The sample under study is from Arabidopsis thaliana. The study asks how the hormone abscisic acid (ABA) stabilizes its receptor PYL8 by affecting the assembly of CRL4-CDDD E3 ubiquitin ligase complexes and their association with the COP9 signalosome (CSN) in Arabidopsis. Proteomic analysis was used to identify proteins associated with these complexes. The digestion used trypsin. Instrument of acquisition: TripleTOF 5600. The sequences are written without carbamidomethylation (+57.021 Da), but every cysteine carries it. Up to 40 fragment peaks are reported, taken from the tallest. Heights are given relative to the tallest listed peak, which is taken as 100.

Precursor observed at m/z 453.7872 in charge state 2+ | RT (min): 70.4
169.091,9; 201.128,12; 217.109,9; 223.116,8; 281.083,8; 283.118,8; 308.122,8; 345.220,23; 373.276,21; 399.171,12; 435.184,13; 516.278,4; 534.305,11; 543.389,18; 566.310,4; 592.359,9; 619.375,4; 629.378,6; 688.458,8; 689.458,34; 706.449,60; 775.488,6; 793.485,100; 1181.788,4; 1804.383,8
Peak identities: 373.276 (y3), 543.389 (y5), 706.449 (y6), 793.485 (y7), 345.220 (y6-NH3 2+), 516.278 (b5-H2O), 629.378 (b6-H2O), 308.122 (internal-SYG)
Plausible peptides:
- ISYGILIK, 0.99
Chemical formula: C44H75N9O11
Mass error: +1.4 ppm
Intensity explained: 59%